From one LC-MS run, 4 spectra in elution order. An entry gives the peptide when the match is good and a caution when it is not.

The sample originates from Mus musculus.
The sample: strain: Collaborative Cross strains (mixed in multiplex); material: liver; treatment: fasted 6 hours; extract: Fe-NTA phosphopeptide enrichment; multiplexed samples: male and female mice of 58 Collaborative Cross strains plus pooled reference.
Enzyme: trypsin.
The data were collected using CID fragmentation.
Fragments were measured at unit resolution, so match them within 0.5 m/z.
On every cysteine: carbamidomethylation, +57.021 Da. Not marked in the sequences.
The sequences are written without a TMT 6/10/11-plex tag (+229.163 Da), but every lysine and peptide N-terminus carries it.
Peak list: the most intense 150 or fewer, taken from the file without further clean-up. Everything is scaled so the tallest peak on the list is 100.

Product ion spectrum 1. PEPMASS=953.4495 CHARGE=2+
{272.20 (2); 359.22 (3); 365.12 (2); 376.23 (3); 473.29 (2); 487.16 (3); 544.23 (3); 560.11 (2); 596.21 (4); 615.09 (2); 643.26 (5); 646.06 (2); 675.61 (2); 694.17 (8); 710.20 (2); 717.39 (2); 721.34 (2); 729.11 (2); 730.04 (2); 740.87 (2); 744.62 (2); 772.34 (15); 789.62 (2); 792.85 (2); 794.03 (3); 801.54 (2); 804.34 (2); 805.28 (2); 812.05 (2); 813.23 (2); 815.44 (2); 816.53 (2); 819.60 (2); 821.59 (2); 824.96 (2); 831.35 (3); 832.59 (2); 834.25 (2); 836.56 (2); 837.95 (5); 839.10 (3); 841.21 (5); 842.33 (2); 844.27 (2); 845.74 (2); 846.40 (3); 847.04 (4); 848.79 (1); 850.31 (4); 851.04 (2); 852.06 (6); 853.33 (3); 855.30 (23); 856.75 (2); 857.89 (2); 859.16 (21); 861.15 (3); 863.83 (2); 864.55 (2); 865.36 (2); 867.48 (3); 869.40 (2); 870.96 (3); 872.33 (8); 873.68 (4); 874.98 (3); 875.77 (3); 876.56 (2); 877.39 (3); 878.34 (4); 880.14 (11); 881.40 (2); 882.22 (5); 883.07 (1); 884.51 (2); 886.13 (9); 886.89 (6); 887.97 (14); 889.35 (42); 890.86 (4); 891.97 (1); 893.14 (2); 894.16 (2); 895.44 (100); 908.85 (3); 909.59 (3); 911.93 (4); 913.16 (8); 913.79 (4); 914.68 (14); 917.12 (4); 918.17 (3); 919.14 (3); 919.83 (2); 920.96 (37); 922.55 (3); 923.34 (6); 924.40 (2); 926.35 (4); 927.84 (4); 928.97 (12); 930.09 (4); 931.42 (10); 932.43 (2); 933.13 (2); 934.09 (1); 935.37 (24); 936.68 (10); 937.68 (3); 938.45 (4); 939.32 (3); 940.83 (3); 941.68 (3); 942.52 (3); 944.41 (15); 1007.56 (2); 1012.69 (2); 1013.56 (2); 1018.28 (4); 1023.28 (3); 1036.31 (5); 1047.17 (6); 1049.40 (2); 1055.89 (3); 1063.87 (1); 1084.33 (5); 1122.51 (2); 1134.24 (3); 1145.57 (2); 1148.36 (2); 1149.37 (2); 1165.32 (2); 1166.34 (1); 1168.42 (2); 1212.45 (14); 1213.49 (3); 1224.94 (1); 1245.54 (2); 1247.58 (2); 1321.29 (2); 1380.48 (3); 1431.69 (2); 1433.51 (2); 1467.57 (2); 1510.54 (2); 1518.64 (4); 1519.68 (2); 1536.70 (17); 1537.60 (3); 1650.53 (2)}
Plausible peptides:
1. EQGVESPGAQPASS[Phospho]PR (prob. 85%)
2. EQGVESPGAQPAS[Phospho]SPR (prob. 10%)
Precursor error: +0.6 ppm
Intensity explained: 18%
Bonds covered: 9 of 15
Organism: Mus musculus
Observed mass: 1904.884 Da
Annotated peaks for the leading candidate:
859.16	b6
1536.70	b14-H3PO4
772.34	b5
944.41	prec-H2O++
1212.45	b10
694.17	y6
643.26	b4
1036.31	y11-H3PO4
841.21	b6-H2O
596.21	y6-H3PO4
938.45	b7-H2O
359.22	b1
1380.48	b12
487.16	b2
1537.60	b14-H3PO4 M+1
1213.49	b10 M+1
831.35	a6
544.23	b3
272.20	y2

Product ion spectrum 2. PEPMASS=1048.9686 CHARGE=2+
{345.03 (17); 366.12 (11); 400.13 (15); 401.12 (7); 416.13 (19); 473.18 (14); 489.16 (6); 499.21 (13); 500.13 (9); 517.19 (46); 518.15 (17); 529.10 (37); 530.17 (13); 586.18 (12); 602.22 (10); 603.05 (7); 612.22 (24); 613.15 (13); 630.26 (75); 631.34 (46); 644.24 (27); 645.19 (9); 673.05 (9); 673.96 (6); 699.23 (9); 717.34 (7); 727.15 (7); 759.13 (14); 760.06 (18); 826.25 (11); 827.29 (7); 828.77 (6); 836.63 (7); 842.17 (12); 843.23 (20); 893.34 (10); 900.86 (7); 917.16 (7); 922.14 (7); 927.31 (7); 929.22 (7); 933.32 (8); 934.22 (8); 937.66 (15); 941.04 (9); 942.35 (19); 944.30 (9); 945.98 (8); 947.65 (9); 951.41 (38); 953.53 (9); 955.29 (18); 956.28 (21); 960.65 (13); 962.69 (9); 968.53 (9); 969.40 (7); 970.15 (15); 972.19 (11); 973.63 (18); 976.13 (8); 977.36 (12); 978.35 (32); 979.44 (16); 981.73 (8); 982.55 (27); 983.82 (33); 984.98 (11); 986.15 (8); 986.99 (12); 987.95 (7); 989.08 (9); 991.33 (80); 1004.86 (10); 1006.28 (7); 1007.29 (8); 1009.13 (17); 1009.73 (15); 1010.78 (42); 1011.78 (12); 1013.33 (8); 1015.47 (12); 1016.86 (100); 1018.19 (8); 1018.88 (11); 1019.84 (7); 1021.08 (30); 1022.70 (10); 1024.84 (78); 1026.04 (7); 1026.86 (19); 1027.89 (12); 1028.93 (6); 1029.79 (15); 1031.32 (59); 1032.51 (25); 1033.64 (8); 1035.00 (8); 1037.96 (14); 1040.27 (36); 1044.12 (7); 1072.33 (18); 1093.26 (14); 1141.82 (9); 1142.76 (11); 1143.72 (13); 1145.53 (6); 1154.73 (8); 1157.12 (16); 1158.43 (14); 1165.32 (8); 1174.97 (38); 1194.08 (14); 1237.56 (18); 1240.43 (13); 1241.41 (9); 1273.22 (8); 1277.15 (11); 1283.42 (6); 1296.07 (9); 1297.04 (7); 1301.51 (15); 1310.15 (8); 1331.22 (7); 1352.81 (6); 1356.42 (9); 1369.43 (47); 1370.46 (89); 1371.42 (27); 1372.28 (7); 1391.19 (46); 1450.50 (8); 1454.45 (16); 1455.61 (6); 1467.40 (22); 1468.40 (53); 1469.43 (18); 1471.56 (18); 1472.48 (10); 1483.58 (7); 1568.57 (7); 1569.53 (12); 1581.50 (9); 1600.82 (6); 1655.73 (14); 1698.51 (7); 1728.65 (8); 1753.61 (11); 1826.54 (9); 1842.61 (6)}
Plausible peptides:
1. DATIPVES[Phospho]DTDDEGAPR (prob. 80%)
2. DATIPVESDT[Phospho]DDEGAPR (prob. 20%)
Organism: Mus musculus
Observed mass: 2095.923 Da
Annotated peaks for the leading candidate:
1370.46	y12
630.26	b4
1369.43	y13-H3PO4
517.19	b3
529.10	y5
1040.27	prec-H2O++
644.24	y6
1371.42	y12 M+1
612.22	b4-H2O
1467.40	y13
843.23	y8-NH3
416.13	b2
1237.56	b9
518.15	b3 M+1
345.03	b1
400.13	y4
759.13	y7
499.21	b3-H2O
530.17	y5 M+1
602.22	a4
645.19	y6 M+1
1450.50	y13-NH3
1568.57	b12
489.16	a3

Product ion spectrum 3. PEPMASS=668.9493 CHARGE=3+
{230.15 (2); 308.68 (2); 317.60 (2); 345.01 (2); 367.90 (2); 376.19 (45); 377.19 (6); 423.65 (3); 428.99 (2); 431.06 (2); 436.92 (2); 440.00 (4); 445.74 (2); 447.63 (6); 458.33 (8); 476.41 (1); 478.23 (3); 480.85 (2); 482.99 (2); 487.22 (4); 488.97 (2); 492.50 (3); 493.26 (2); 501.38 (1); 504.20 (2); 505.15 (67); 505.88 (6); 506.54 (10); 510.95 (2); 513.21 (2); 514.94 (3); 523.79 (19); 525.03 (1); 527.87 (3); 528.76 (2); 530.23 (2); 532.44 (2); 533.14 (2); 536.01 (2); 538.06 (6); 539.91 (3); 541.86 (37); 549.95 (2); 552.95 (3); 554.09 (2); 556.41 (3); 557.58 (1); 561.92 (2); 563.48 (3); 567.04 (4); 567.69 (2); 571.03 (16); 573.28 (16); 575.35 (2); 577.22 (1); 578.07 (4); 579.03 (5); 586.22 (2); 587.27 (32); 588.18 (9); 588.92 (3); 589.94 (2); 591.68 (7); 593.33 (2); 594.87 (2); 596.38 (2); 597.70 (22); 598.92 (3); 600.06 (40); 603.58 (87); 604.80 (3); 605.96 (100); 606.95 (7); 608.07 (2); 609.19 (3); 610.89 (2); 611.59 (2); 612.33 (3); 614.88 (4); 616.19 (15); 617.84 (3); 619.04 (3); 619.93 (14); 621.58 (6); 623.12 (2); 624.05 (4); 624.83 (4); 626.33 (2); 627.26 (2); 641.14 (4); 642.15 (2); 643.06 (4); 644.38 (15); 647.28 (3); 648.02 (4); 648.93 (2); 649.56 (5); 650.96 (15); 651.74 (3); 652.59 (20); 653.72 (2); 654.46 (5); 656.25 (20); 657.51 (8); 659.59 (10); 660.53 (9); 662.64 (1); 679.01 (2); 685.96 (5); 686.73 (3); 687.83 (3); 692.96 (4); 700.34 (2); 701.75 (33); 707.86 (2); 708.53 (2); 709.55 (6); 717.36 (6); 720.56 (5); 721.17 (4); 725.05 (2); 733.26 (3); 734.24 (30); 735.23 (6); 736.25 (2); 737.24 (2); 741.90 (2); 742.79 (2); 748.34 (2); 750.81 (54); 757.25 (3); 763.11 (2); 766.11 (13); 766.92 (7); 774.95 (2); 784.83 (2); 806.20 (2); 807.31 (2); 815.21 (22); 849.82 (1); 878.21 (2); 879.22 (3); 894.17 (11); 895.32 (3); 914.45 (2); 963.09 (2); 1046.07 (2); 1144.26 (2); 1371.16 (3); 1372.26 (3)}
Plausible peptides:
1. DLEFCS[Phospho]T[Phospho]EEEK (prob. 99%)
Precursor error: +0.9 ppm
Intensity explained: 31%
Bonds covered: 4 of 10
Observed mass: 2003.826 Da
Annotated peaks:
505.15	y2
750.81	b9++
376.19	y1
701.75	b9-H3PO4++
587.27	b3 or y7-H3PO4++
734.24	b4
815.21	b10++
616.19	y3-H2O
766.11	b10-H3PO4++
894.17	b5
377.19	y1 M+1
735.23	b4 M+1
447.63	b5++
487.22	y2-H2O
895.32	b5 M+1
423.65	y5-H3PO4++

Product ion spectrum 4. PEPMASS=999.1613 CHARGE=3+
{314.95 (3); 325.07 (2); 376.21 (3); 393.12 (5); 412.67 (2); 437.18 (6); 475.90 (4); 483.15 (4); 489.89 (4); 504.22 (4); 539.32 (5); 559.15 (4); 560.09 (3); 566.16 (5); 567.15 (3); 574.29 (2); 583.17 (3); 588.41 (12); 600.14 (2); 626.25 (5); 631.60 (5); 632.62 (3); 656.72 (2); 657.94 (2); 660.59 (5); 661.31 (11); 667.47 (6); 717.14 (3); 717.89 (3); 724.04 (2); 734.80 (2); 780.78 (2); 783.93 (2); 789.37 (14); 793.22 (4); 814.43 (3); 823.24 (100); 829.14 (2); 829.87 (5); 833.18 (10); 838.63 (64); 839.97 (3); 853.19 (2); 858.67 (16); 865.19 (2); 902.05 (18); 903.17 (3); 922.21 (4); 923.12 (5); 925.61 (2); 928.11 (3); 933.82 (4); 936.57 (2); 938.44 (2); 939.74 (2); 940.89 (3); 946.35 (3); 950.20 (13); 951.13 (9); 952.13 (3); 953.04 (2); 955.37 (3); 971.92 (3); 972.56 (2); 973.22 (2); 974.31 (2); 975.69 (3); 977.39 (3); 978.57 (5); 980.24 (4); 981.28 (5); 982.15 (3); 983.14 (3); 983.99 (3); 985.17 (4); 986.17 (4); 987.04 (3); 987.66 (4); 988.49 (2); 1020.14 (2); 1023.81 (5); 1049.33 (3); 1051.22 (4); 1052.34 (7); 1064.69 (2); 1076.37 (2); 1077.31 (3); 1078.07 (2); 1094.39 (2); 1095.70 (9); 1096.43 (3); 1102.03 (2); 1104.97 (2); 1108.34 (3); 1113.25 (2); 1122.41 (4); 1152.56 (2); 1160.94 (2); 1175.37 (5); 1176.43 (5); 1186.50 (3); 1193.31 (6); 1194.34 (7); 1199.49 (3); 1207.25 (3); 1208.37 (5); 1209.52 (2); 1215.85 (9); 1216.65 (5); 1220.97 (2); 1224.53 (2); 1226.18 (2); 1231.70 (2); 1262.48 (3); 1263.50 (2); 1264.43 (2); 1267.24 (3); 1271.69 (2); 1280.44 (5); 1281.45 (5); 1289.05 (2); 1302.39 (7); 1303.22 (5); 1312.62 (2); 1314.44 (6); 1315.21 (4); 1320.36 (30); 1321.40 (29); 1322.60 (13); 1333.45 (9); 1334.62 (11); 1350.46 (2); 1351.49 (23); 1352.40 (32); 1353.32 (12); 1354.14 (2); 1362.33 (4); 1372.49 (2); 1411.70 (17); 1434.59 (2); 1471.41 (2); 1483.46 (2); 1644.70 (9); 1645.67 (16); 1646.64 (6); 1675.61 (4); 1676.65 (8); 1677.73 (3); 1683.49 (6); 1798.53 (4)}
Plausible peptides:
1. YPS[Phospho]PPVGSVSAPNLPTAEENLEYVR (prob. 95%)
Precursor error: +1.4 ppm
Intensity explained: 51%
Bonds covered: 12 of 24
Organism: Mus musculus
Observed mass: 2994.462 Da
Annotated peaks:
823.24	y14++
838.63	b14++
1352.40	b23-H2O++
1320.36	y11
1321.40	y11 M+1
1351.49	b11
902.05	y16++
858.67	y15++
789.37	b14-H3PO4++
950.20	b6
661.31	y5-H2O or y11++
833.18	b5-H2O
951.13	b6 M+1
1215.85	b21++
1333.45	b11-H2O
1644.70	y14
437.18	y3
1193.31	b9
393.12	b1
1280.44	b10
1281.45	b10 M+1
566.16	y4
1175.37	b9-H2O
1675.61	b14
1122.41	y9
559.15	b3-H3PO4
1051.22	y8
793.22	y6
1262.48	b10-H2O
1076.37	b8-H2O
1094.39	b8
1263.50	b10-H2O M+1
1350.46	b12-H3PO4